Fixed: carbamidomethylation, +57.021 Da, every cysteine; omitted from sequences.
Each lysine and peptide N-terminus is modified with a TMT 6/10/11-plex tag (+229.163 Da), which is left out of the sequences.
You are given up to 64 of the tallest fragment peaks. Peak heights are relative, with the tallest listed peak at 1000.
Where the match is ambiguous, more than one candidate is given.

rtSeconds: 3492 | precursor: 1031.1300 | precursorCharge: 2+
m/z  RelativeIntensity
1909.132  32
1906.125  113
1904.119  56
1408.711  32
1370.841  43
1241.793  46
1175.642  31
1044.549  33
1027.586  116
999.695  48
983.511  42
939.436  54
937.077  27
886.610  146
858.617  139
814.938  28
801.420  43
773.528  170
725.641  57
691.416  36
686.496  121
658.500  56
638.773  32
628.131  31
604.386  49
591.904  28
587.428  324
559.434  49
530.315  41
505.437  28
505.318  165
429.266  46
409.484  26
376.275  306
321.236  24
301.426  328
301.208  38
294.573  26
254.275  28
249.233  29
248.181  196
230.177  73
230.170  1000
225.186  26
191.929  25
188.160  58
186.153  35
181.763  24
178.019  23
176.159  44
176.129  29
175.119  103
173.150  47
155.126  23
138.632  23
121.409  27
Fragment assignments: 376.275 y1 | 505.318 y2 | 604.386 y3 | 691.416 y4 | 1175.642 y8 | 587.428 b1 | 686.496 b2 | 773.528 b3 | 886.610 b4 | 999.695 b5 | 1241.793 b7 | 1370.841 b8 | 1044.549 y7-H2O | 559.434 a1 | 658.500 a2 | 858.617 a4 | 230.170 cleaved tag
ID: KVSLLQNESVEK
Confidence in the match: 99%
Modified residues: only the fixed ones; Monoisotopic mass: 2060.2450 Da; Intensity explained: 57%; Bonds covered: 10 of 11; Protein match: TNF receptor-associated factor 3 (Traf3, Q60803); Residues: 272-283; Observed mass: 2060.245 Da; Order taken from the database: Q6-N7

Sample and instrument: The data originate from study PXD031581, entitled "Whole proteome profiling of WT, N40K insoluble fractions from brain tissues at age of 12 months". The sample was sourced from Mus musculus. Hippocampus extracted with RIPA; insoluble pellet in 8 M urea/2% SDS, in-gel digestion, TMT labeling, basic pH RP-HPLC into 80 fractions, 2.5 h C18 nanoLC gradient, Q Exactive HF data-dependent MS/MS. The sample: run type: fraction series; material: hippocampus; time: 12 months of age; extract: RIPA-insoluble fraction (8 M urea, 2% SDS); tmt mix: wild type and N40K transgenic; fraction: 25. Enzyme: trypsin. Instrument: Q Exactive HF, HCD.